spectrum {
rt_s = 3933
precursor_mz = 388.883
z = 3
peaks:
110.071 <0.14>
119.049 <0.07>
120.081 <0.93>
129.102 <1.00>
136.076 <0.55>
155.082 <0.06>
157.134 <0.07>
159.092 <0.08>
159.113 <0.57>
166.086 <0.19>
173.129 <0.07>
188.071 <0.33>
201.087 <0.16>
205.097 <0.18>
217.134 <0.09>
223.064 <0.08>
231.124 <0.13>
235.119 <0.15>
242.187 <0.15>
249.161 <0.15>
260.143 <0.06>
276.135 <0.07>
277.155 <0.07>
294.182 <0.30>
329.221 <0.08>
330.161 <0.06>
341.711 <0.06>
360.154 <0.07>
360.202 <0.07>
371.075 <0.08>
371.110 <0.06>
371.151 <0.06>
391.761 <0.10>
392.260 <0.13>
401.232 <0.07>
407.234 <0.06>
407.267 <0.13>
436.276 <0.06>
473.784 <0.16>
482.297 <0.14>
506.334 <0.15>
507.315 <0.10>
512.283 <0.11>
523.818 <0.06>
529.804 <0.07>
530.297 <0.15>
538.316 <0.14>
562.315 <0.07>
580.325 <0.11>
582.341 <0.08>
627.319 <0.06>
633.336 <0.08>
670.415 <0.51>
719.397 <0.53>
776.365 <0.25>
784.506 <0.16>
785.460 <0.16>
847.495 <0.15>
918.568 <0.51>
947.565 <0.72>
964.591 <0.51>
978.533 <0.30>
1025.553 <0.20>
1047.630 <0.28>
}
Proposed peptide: SVMKHRFLF
Confidence: 0.99
Elemental formula: C55H85N15O11S; Calculated mass: 1163.6274 Da; Cleavages seen: 5 of 8; Source protein: Aspartate aminotransferase, cytoplasmic (GOT1, P17174); Residues the ladder does not order: S1-V2, R6-L8
Ions assigned: F immonium (120.081) | a2 (159.113) | y5 (719.397) | y7 (978.533) | y1 (166.086) | y6 (847.495) | H immonium (110.071) | y4 (582.341) | y5^2 (360.202)

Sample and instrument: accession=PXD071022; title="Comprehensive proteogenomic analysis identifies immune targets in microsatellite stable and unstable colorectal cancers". Taxonomy: Homo sapiens. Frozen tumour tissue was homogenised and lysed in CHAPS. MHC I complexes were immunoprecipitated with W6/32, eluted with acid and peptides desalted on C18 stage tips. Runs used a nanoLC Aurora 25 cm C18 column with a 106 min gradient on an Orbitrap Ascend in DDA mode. Recorded for this sample: material: primary tumor tissue (colon); clinical group: colorectal adenocarcinoma; extract: HLA class I peptides (W6/32 immunoprecipitation). Undigested sample; no protease applied. Mass spectrometer used: Orbitrap Ascend.